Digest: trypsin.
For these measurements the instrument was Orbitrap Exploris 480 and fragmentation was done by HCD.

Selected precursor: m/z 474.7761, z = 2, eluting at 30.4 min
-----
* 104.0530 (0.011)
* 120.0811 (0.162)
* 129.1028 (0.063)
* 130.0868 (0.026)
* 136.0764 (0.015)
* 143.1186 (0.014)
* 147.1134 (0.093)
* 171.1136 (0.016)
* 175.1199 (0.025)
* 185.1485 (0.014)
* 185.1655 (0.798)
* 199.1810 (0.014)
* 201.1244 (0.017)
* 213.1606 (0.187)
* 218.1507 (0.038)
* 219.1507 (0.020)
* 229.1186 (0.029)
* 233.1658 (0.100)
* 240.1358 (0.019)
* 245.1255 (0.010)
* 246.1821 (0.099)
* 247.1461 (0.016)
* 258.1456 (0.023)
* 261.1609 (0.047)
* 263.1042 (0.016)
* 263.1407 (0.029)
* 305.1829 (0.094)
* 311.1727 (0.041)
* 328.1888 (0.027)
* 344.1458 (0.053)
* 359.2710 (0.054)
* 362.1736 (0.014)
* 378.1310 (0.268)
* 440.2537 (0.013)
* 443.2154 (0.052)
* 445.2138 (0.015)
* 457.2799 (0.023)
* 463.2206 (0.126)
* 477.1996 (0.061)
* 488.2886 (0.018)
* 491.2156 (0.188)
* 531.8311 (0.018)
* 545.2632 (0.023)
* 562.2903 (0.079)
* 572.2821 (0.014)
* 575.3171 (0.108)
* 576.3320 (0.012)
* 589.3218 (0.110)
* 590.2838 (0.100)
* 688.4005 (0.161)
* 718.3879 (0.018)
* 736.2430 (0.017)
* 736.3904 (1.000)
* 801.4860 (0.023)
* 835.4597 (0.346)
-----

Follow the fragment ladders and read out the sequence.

The precursor at m/z 474.7761, charge 2+, has a neutral mass of 947.538 Da.

Starting from water plus a proton (19.018), the y series reads from the C-terminus:
y1 147.1134: +128.0956 = K
y2 246.1821: +99.0687 = V
y3 359.2710: +113.0889 = L/I
y5 589.3218: +230.0508 = possibly D + D
y6 736.3904: +147.0686 = F
y7 835.4597: +99.0693 = V
Going from the last y ion to the whole peptide (MH+): 113.09 = L/I

The b series goes from the N-terminus, and its starting value is a proton (1.007):
b2 213.1606: +212.1533 = perhaps L/I + V (order unknown)
b? 590.2838: +377.1232 = a stretch of undetermined residues
Between the last b ion and the whole peptide (MH+ - H2O): 340.25 = a stretch of undetermined residues

From these steps alone: LVF{230.0508}LVK. Read L as L or I.

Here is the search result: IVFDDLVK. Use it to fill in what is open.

- DD: calculated 230.054, observed 230.0508
Whole peptide: calculated 947.533 Da, measured 947.538.

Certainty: secure
Annotation: 147.1134 (y1) | 246.1821 (y2) | 359.2710 (y3) | 589.3218 (y5) | 736.3904 (y6) | 835.4597 (y7) | 213.1606 (b2) | 590.2838 (b5) | 129.1028 (y1-H2O) | 130.0868 (y1-NH3) | 185.1655 (a2) | 562.2903 (a5) | 201.1244 (DL-CO internal) | 219.1507 (VF-CO internal) | 229.1186 (DL internal) | 247.1461 (VF internal) | 263.1042 (FD internal) | 328.1888 (DLV internal) | 344.1458 (DDL internal) | 362.1736 (VFD internal) | 378.1310 (FDD internal) | 443.2154 (DDLV internal) | 477.1996 (VFDD internal) | 491.2156 (FDDL internal) | 120.0811 (imm(F))